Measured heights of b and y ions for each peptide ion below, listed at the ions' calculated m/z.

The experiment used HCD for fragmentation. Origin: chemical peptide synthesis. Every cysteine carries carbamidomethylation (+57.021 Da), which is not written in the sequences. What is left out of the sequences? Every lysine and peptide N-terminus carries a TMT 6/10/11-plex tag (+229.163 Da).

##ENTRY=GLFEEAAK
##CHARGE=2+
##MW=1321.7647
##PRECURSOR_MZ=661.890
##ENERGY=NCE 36
287.19; 63 = b1 | 376.28; 100 = y1 | 400.28; 82 = b2 |
447.31; 46 = y2 | 518.35; 74 = y3 | 547.34; 53 = b3 |
647.39; 59 = y4 | 676.39; 75 = b4 | 776.44; 61 = y5 |
805.43; 84 = b5 | 876.47; 73 = b6 | 923.50; 73 = y6 |
947.50; 56 = b7 | 1036.59; 21 = y7

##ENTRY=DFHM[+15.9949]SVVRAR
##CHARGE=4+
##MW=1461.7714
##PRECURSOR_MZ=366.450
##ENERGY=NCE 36
175.12; 26 = y1 | 201.63; 1 = y3^2 | 246.16; 10 = y2 |
251.17; 3 = y4^2 | 300.70; 21 = y5^2 | 315.17; 9 = b3^2 |
344.22; 32 = y6^2 | 345.20; 100 = b1 | 388.68; 2 = b4^2 |
402.26; 1 = y3 | 417.73; 3 = y7^2 | 492.27; 46 = b2 |
501.33; 3 = y4 | 600.39; 2 = y5 | 629.32; 4 = b3 |
687.43; 2 = y6

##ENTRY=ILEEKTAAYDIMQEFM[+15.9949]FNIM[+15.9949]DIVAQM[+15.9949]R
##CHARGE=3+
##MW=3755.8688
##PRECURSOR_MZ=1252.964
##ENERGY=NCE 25
175.12; 13 = y1 | 322.15; 22 = y2 | 343.25; 9 = b1 |
450.21; 39 = y3 | 521.25; 100 = y4 | 620.32; 48 = y5 |
657.91; 13 = b8^2 | 733.40; 26 = y6 | 739.44; 13 = b9^2 |
796.95; 70 = b10^2 | 832.39; 9 = y13^2 | 848.43; 17 = y7 |
853.49; 39 = b11^2 | 919.01; 39 = b12^2 | 960.94; 4 = y15^2 |
983.04; 48 = b13^2 | 995.46; 30 = y8 | 1026.46; 9 = y16^2 |
1047.56; 83 = b14^2 | 1108.55; 17 = y9 | 1121.10; 52 = b15^2 |
1194.62; 57 = b16^2 | 1222.59; 39 = y10 | 1268.15; 48 = b17^2 |
1325.17; 30 = b18^2 | 1369.66; 22 = y11 | 1381.71; 39 = b19^2 |
1455.23; 9 = b20^2 | 1512.74; 13 = b21^2 | 1516.70; 13 = y12 |
1569.29; 26 = b22^2 | 1618.82; 35 = b23^2 | 1654.34; 13 = b24^2 |
1663.76; 9 = y13 | 1705.98; 4 = b11

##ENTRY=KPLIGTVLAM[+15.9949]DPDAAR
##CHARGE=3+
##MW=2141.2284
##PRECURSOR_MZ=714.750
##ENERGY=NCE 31
175.12; 5 = y1 | 294.22; 9 = b1^2 | 317.19; 23 = y3 |
399.29; 11 = b3^2 | 455.83; 25 = b4^2 | 484.34; 10 = b5^2 |
488.23; 2 = y9^2 | 529.27; 100 = y5 | 534.86; 36 = b6^2 |
584.40; 64 = b7^2 | 587.43; 12 = b1 | 640.94; 61 = b8^2 |
644.30; 7 = y6 | 676.46; 40 = b9^2 | 749.98; 6 = b10^2 |
778.41; 3 = y15^2 | 791.34; 9 = y7 | 797.56; 1 = b3 |
807.49; 58 = b11^2 | 862.37; 16 = y8 | 910.65; 3 = b4 |
913.53; 9 = b13^2 | 949.05; 2 = b14^2 | 967.67; 2 = b5 |
975.46; 11 = y9 | 1068.72; 5 = b6 | 1074.52; 3 = y10 |
1167.79; 6 = b7 | 1232.59; 6 = y12 | 1280.87; 1 = b8 |
1555.81; 1 = y15

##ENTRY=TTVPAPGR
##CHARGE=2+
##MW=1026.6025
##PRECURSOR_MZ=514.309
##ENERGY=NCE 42
175.12; 69 = y1 | 329.19; 27 = y3 | 331.22; 27 = b1 |
400.23; 6 = y4 | 432.27; 54 = b2 | 497.28; 68 = y5 |
531.33; 100 = b3 | 596.35; 12 = y6 | 628.39; 12 = b4 |
697.40; 26 = y7 | 699.42; 49 = b5

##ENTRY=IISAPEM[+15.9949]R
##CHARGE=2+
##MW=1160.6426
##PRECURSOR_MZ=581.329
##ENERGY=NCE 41
175.12; 51 = y1 | 310.15; 10 = y5^2 | 322.15; 15 = y2 |
343.25; 75 = b1 | 456.34; 42 = b2 | 543.37; 65 = b3 |
548.25; 1 = y4 | 614.41; 100 = b4 | 706.32; 1 = y6 |
711.46; 6 = b5 | 819.40; 3 = y7 | 840.50; 48 = b6

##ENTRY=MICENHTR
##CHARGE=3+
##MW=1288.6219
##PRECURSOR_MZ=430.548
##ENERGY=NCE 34
175.12; 25 = y1 | 207.12; 27 = y3^2 | 264.14; 12 = y4^2 |
276.17; 52 = y2 | 361.21; 92 = b1 | 408.67; 6 = y6^2 |
413.23; 50 = y3 | 465.22; 3 = y7^2 | 474.29; 100 = b2 |
507.74; 3 = b6^2 | 527.27; 40 = y4 | 558.26; 2 = b7^2 |
634.33; 27 = b3 | 656.31; 21 = y5 | 763.37; 19 = b4 |
816.34; 12 = y6 | 877.41; 10 = b5 | 929.43; 3 = y7

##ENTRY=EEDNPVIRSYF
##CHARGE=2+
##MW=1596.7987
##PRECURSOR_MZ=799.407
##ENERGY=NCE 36
166.09; 4 = y1 | 329.15; 4 = y2 | 359.21; 18 = b1 |
488.26; 14 = b2 | 572.28; 9 = y4 | 591.82; 22 = b8^2 |
603.28; 84 = b3 | 620.30; 3 = y10^2 | 635.34; 8 = b9^2 |
685.37; 7 = y5 | 716.87; 8 = b10^2 | 717.33; 100 = b4 |
784.44; 4 = y6 | 814.38; 15 = b5 | 881.49; 31 = y7 |
913.45; 38 = b6 | 995.53; 91 = y8 | 1026.53; 13 = b7 |
1110.56; 14 = y9 | 1239.60; 15 = y10